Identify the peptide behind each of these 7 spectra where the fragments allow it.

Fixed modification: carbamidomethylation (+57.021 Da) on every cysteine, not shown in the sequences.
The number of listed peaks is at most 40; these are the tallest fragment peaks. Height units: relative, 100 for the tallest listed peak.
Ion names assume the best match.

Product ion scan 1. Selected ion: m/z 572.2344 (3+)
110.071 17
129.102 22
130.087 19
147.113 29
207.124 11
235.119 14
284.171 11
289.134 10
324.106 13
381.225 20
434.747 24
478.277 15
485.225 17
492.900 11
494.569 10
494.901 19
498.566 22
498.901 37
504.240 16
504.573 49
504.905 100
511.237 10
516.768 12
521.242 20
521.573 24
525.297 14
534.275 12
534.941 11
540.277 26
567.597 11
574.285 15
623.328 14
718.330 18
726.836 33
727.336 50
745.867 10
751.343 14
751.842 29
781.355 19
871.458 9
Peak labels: no assignments
Sequence: unknown

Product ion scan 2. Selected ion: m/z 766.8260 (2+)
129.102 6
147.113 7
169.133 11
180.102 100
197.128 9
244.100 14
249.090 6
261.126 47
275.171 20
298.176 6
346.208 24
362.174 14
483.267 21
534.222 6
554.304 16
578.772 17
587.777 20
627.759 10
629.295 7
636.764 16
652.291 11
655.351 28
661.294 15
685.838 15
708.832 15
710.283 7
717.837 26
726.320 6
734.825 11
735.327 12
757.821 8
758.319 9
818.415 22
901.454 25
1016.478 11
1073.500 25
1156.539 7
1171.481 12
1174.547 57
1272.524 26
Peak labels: y1 (147.11), y3 (275.17), y4 (346.21), y5 (483.27), y6 (554.30), y7 (655.35), y8 (818.42), y11 (1171.48), y12 (1272.52), y12^2 (636.76), y13^2 (710.28), b2 (261.13), b3 (362.17), b5 (534.22), y1-H2O (129.10), y9-H3PO4 (901.45), y10-H3PO4 (1016.48), y11-H3PO4 (1073.50), y12-H3PO4 (1174.55), y12-H3PO4^2 (587.78), y12-H2O^2 (627.76), y13-H3PO4^2 (661.29), b2-CH4SO (197.13), b3-CH4SO (298.18), precursor-H3PO4^2 (717.84), precursor-CH4SO^2 (734.83), precursor-H2O^2 (757.82), precursor-NH3^2 (758.32), internal M[Oxidation]T (249.09), precursor-CH4SO^2+i (735.33)
Sequence: LM[Oxidation]TGDT[Phospho]YTAHAGAK (near certain, 98%)

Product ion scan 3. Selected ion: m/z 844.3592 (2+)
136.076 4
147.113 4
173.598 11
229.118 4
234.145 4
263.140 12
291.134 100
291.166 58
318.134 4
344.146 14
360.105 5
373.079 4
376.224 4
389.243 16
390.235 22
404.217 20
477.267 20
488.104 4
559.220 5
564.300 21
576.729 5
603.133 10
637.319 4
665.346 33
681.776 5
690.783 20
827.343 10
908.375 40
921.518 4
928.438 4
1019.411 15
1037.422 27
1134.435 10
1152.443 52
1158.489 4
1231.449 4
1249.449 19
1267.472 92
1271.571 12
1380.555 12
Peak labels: no assignments
Sequence: no confident match

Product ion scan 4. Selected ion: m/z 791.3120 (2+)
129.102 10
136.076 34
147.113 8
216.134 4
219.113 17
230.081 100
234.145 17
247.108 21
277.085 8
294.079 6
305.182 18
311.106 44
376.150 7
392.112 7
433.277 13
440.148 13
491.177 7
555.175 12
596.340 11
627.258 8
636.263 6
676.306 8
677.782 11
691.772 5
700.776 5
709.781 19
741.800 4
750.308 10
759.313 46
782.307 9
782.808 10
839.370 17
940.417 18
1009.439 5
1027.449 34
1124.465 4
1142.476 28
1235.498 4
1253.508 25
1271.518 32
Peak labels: y1 (147.11), y2 (234.15), y3 (305.18), y4 (433.28), y5 (596.34), y6 (839.37), y7 (940.42), y8 (1027.45), y9 (1142.48), y10 (1271.52), y10^2 (636.26), y11^2 (709.78), b2 (311.11), b3 (440.15), b4 (555.18), y1-H2O (129.10), y2-H2O (216.13), y8-H2O (1009.44), y9-H2O (1124.47), y10-H2O (1253.51), y10-H2O^2 (627.26), y11-CH4SO^2 (677.78), y11-H2O^2 (700.78), b2-CH4SO (247.11), b3-CH4SO (376.15), b4-CH4SO (491.18), precursor-CH4SO^2 (759.31), precursor-H2O^2 (782.31), internal M[Oxidation]E (277.09), internal M[Oxidation]ED (392.11), Y immonium (136.08), precursor-H2O^2+i (782.81)
Sequence: YM[Oxidation]EDSTY[Phospho]YKASK (toss-up, 55%); else YM[Oxidation]EDSTYY[Phospho]KASK (toss-up, 45%)
The fragments leave the site open.

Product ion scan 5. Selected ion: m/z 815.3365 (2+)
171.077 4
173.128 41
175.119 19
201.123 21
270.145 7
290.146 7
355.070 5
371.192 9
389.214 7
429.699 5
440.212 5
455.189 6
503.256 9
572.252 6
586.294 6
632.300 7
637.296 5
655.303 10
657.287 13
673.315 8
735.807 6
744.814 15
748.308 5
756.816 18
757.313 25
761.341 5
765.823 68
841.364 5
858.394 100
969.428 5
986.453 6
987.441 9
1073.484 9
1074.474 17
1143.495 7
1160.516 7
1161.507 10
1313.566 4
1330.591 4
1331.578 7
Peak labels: y1 (175.12), y2 (290.15), y3 (389.21), y4 (503.26), y5 (632.30), y6 (761.34), y7 (858.39), y7^2 (429.70), y8 (987.44), y9 (1074.47), y10 (1161.51), b2 (201.12), y7-NH3 (841.36), y8-H2O (969.43), y10-H2O^2 (572.25), y12-H3PO4 (1331.58), b3-H3PO4 (270.15), b4-H3PO4 (371.19), a2 (173.13)
Sequence: TVS[Phospho]TSSQ[Deamidated]PEENVDR (toss-up, 60%); else TVST[Phospho]SSQ[Deamidated]PEENVDR (long shot, 20%); else TVS[Phospho]TSSQPEENVDR picked at isotope +1 (long shot, 10%); else TVSTS[Phospho]SQ[Deamidated]PEENVDR (long shot, 5%)

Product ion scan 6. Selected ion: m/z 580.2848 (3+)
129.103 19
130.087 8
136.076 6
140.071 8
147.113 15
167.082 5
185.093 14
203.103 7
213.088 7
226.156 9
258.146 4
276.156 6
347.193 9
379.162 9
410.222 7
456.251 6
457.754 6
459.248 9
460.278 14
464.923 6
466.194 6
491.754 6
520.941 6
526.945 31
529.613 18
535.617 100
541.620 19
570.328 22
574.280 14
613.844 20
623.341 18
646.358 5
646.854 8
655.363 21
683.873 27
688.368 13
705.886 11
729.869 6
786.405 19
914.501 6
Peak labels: y1 (147.11), y2 (276.16), y3 (347.19), y4 (460.28), y5 (623.34), y6 (786.41), y7 (914.50), y7^2 (457.75), y9^2 (570.33), y10^2 (613.84), y1-H2O (129.10), y1-NH3 (130.09), y2-H2O (258.15), y11-H3PO4^2 (655.36), y12-H3PO4^2 (705.89), b2-H2O (213.09), a2 (203.10), precursor-H2O^3 (574.28), Y immonium (136.08)
Sequence: ETTT[Phospho]SPKKYYLAEK (toss-up, 55%); else ETTTS[Phospho]PKKYYLAEK (long shot, 25%); else ETT[Phospho]TSPKKYYLAEK (long shot, 10%)
The fragments leave the site open.

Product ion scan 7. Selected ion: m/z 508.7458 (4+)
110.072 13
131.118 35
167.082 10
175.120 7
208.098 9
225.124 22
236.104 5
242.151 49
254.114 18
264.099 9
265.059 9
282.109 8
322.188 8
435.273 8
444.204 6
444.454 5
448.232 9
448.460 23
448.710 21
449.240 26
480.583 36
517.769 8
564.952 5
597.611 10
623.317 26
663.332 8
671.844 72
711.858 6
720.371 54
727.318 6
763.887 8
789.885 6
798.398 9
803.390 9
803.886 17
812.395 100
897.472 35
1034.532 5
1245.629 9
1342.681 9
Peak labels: y1 (175.12), y2 (322.19), y3 (435.27), y7 (897.47), y7^2 (449.24), y8 (1034.53), y8^2 (517.77), y10 (1245.63), y10^2 (623.32), y11 (1342.68), y11^2 (671.84), y11^3 (448.23), y12^2 (720.37), y12^3 (480.58), y15^3 (597.61), y15^4 (448.46), b2 (242.15), y11-NH3^2 (663.33), y12-NH3^2 (711.86), y14-H3PO4^2 (798.40), b2-NH3 (225.12), internal S[Phospho]P (265.06), H immonium (110.07), y15^4+i (448.71)
Sequence: IQPSS[Phospho]PPPNHPNNHLFR (likely, 75%); else IQPS[Phospho]SPPPNHPNNHLFR (long shot, 25%)
The fragments leave the site open.

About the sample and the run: Synthetic phosphopeptide library pools acquired with HCD fragmentation and Orbitrap detection on an Orbitrap Fusion; searched with TPP, MaxQuant, Mascot/ptmRS and PEAKS with decoy amino acid phosphorylation. Sample: chemically synthesised peptides.